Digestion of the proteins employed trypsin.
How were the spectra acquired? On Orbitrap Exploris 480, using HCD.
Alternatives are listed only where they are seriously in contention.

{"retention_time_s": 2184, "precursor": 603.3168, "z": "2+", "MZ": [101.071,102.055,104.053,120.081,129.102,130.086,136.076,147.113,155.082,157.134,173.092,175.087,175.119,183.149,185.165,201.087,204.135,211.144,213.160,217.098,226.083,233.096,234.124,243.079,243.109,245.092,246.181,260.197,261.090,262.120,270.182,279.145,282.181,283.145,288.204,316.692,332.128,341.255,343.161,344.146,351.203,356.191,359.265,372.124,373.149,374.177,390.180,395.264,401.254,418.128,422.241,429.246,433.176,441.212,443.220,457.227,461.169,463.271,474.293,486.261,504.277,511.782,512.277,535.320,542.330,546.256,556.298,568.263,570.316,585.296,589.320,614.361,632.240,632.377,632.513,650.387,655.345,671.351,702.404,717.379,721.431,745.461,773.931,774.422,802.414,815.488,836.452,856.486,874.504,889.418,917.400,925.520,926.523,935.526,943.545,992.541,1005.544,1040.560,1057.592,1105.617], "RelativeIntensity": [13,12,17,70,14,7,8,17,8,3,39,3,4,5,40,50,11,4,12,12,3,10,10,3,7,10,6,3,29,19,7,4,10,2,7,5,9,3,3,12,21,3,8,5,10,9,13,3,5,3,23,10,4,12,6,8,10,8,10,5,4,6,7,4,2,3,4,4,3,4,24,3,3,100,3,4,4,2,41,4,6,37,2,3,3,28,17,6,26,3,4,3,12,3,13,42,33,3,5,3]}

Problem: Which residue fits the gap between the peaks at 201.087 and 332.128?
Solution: With a residue mass of 131.040, methionine (M) matches the gap of 131.041.

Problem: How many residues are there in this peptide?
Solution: 11 residues in total.

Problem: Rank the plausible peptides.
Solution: AEMELPIAFGK - 0.99

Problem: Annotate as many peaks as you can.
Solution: 632.377 = y6, 120.081 = imm F, 201.087 = b2, 173.092 = a2, 745.461 = y7, 1005.544 = y9, 261.090 = internal EM, 874.504 = y8, 422.241 = y4, 351.203 = y3, 104.053 = imm M, 147.113 = y1, 129.102 = y1-H2O, 102.055 = imm E, 204.135 = y2, 461.169 = b4, 429.246 = y8-NH3(2+), 282.181 = internal PIA, 233.096 = internal EM-CO, 332.128 = b3, 374.177 = internal MEL, 130.086 = y1-NH3, 856.486 = y8-H2O, 183.149 = internal LP-CO, 316.692 = y6(2+), 211.144 = internal LP, 433.176 = a4, 535.320 = y5, 243.079 = internal EM-H2O, 395.264 = internal LPIA